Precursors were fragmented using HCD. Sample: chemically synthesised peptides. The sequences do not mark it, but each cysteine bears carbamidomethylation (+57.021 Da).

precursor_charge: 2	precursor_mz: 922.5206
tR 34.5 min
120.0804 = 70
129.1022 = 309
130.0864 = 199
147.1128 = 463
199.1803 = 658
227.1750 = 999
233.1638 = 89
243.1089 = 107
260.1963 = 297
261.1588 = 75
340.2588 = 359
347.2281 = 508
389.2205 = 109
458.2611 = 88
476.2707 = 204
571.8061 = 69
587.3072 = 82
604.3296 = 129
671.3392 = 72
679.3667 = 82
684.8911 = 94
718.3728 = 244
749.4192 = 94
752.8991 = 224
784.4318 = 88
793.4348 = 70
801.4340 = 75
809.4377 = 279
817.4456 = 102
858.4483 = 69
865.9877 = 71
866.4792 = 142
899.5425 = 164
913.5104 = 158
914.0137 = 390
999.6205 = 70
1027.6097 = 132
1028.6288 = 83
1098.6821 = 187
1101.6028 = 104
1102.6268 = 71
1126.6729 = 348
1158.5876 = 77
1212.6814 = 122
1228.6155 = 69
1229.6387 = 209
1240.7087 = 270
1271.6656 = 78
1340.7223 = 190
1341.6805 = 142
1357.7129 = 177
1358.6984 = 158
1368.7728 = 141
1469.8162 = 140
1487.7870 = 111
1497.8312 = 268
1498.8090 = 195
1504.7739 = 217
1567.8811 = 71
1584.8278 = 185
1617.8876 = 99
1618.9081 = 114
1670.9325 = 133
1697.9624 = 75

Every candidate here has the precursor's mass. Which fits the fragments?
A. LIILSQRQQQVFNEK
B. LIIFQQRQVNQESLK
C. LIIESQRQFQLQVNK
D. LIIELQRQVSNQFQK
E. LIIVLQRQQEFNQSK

The answer is B.

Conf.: firm, 99%
Peaks accounted for: 147.1128 -> y1+; 260.1963 -> y2+; 347.2281 -> y3+; 476.2707 -> y4+; 604.3296 -> y5+; 718.3728 -> y6+; 817.4456 -> y7+; 1101.6028 -> y9+; 1229.6387 -> y10+; 1357.7129 -> y11+; 679.3667 -> y11++; 1504.7739 -> y12+; 752.8991 -> y12++; 1617.8876 -> y13+; 809.4377 -> y13++; 865.9877 -> y14++; 227.1750 -> b2+; 340.2588 -> b3+; 899.5425 -> b7+; 1027.6097 -> b8+; 1126.6729 -> b9+; 1240.7087 -> b10+; 1368.7728 -> b11+; 684.8911 -> b11++; 1497.8312 -> b12+; 749.4192 -> b12++; 1584.8278 -> b13+; 1697.9624 -> b14+; 129.1022 -> y1-H2O+; 130.0864 -> y1-NH3+; 458.2611 -> y4-H2O+; 587.3072 -> y5-NH3+; 1487.7870 -> y12-NH3+; 199.1803 -> a2+; 1098.6821 -> a9+; 1469.8162 -> a12+; 913.5104 -> precursor-H2O++; 914.0137 -> precursor-NH3++; 233.1638 -> int. IF-CO; 243.1089 -> int. NQ; 261.1588 -> int. IF; 389.2205 -> int. IFQ; 120.0804 -> imm. F